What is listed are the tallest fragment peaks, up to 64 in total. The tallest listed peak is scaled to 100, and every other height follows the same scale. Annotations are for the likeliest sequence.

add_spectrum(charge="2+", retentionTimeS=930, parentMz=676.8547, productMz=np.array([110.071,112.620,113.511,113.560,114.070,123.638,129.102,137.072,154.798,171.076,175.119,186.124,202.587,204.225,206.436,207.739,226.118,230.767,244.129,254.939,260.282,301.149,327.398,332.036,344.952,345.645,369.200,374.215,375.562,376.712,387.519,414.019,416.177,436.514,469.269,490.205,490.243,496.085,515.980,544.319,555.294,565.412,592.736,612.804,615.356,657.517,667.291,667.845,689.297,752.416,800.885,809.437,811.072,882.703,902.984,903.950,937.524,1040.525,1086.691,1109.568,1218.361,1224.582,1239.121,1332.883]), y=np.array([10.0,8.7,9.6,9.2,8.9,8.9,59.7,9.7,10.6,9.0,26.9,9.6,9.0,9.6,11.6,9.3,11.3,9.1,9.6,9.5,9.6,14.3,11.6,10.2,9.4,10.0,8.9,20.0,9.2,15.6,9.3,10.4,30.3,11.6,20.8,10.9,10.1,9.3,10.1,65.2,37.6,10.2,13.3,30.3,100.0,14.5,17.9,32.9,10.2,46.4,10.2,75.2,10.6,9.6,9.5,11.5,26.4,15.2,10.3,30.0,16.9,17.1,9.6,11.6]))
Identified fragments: 110.07 [imm(H)]; 175.12 [y(1)]; 186.12 [int(KG)]; 226.12 [b(2)-H2O]; 244.13 [b(2)]; 301.15 [b(3)]; 374.22 [y(4)]; 376.71 [y(8)²⁺]; 416.18 [b(4)]; 469.27 [y(10)²⁺]; 490.24 [b(10)²⁺]; 544.32 [y(6)]; 555.29 [y(12)²⁺]; 612.80 [y(13)²⁺]; 615.36 [y(7)]; 667.85 [parent-H2O²⁺]; 752.42 [y(8)]; 809.44 [y(9)]; 937.52 [y(10)]; 1109.57 [y(12)]
Peptide candidates:
1. KN[+0.9840]GDKGHAGLAGAR, very strong, 99%
Explained intensity: 54%
Cleavages seen: 10 of 13
Protein: Collagen alpha-2(I) chain (COL1A2, P08123)
Protein's organism: Homo sapiens
Residues whose order the peaks leave open: G9-L10, A11-A13

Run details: Sample origin: Homo sapiens. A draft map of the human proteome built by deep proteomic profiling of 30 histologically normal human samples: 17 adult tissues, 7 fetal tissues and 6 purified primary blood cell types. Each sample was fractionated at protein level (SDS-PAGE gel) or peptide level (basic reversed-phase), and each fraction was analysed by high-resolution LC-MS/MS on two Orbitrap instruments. Sample details: clinical group: histologically normal; time: adult; material: spinal cord; extract: basic reversed-phase peptide fractionation; method: basic reversed-phase fractionation, LTQ Orbitrap Elite; fraction: 15. How were the ions fragmented? By HCD.